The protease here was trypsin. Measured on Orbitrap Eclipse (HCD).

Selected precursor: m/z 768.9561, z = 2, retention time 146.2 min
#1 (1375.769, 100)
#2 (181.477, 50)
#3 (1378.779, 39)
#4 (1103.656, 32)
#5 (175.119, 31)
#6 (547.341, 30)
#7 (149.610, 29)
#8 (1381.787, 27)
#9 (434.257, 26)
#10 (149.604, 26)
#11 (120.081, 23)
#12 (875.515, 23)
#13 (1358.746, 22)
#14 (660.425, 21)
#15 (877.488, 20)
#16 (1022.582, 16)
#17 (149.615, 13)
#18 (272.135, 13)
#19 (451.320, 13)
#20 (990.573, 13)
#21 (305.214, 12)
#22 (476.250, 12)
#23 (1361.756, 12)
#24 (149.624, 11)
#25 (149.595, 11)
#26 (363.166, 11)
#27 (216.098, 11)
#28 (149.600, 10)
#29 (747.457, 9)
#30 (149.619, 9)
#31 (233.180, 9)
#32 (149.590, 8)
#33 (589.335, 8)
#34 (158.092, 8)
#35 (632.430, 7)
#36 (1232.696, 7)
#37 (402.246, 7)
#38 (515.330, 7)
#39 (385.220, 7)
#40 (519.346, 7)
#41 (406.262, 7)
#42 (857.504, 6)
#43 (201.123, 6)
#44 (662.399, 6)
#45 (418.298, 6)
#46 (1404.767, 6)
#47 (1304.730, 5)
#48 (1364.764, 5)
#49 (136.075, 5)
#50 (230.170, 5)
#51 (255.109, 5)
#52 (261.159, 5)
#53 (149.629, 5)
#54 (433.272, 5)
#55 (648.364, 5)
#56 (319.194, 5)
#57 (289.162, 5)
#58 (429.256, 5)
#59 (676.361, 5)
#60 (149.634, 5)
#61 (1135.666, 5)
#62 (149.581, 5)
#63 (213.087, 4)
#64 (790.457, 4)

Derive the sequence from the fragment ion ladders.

The precursor sits at m/z 768.9561 with charge 2+, so the neutral mass is 1535.898 Da.

Stepping through the y ions from the C-terminus, beginning from water plus a proton (19.018):
y1 175.119: +156.101 = R
y2 289.162: +114.043 = N
y3 402.246: +113.084 = L/I
y4 515.330: +113.084 = L/I
y5 662.399: +147.069 = F
y6 790.457: +128.058 = Q
y7 877.488: +87.031 = S
y8 990.573: +113.085 = L/I
y9 1103.656: +113.083 = L/I
Step from the final y ion to the whole peptide (MH+): 433.25 = E with the terminal +304.21

Here is the b series, read from the N-terminus and starting from a proton (1.007):
b1 434.257: +433.250 = E with the terminal +304.21
b2 547.341: +113.084 = L/I
b3 660.425: +113.084 = L/I
b4 747.457: +87.032 = S
b5 875.515: +128.058 = Q
b6 1022.582: +147.067 = F
b7 1135.666: +113.084 = L/I
Last b -> MH+ - H2O (whole peptide): 383.23 = a gap, not read here

So the match is (+304.21)-ELISQFLLNR, and its mass works out to 1535.900 Da. These steps cannot tell L from I.

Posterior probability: 99%
Annotation: imm. F 120.081, y(1)-NH3 158.092, y(1) 175.119, y(2)-NH3 272.135, y(2) 289.162, intact tag 305.214, SQF internal 363.166, y(3)-NH3 385.220, y(3) 402.246, a(1) 406.262, b(1) 434.257, ISQF internal 476.250, y(4) 515.330, a(2) 519.346, b(2) 547.341, a(3) 632.430, b(3) 660.425, y(5) 662.399, b(4) 747.457, y(6) 790.457, b(5)-H2O 857.504, b(5) 875.515, y(7) 877.488, y(8) 990.573, b(6) 1022.582, y(9) 1103.656, b(7) 1135.666